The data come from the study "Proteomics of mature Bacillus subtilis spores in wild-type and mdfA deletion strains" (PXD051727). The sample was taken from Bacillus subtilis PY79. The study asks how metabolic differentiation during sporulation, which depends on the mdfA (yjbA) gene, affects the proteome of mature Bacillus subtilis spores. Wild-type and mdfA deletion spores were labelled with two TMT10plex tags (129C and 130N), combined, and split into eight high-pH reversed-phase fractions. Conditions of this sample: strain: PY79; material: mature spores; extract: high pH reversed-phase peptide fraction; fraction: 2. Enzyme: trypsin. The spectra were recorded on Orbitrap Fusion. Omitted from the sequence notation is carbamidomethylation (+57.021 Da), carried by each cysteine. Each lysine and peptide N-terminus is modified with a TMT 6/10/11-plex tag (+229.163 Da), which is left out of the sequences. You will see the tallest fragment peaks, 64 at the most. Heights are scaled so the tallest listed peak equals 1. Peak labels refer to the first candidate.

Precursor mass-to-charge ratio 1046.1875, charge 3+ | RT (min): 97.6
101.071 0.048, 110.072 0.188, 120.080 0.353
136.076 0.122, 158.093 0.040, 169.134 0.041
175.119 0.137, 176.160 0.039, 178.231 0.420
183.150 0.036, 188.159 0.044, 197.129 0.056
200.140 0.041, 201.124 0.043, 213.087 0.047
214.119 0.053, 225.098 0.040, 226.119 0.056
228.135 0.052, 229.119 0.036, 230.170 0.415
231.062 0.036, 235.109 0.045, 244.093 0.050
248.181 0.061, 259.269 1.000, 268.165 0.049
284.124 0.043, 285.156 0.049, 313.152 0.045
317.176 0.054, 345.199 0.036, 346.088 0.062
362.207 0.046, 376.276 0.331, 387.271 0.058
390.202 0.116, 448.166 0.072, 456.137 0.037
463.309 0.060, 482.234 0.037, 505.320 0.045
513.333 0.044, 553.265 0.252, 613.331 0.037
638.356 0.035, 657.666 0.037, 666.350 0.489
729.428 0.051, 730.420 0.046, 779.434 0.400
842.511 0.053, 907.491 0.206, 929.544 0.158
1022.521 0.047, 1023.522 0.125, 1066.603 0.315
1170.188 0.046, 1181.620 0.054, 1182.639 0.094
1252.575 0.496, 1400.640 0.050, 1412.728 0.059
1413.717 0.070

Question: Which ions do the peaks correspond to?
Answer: y1+ +R at 175.119; y3+ +LV at 387.271; y6+ +VNE at 729.428; y7+ +L at 842.511; y8+ +S at 929.544; y9+ +H at 1066.603; y10+ +D at 1181.620; b1+ +C at 390.202; b2+ +Y at 553.265; b3+ +L at 666.350; b4+ +L at 779.434; b5+ +Q at 907.491; b6+ +D at 1022.521; b8+ +DD at 1252.575; y1-NH3+ at 158.093; y5-NH3+ at 613.331; a1+ at 362.207; a3+ at 638.356; int VQ-CO at 200.140; int VT at 201.124; int VN at 214.119; int HS at 225.098; int VQ at 228.135; int DD at 231.062; int QD at 244.093; int DDD at 346.088; immonium Q at 101.071; immonium H at 110.072; immonium F at 120.080; immonium Y at 136.076; cleaved tag at 230.170

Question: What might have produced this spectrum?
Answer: CYLLQDDDFVQVTEDHSLVNELVR
Probability: 99%

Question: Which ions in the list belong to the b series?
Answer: b1, b2, b3, b4, b5, b6 and b8.

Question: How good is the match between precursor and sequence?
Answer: The calculated m/z equals 1046.1868; accordingly, the error equals +0.7 ppm.

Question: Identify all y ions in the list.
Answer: y1, y3, y6, y7, y8, y9 and y10.

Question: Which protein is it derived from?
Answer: Protein phosphatase PrpC (prpC, O34779), residues 124 to 147.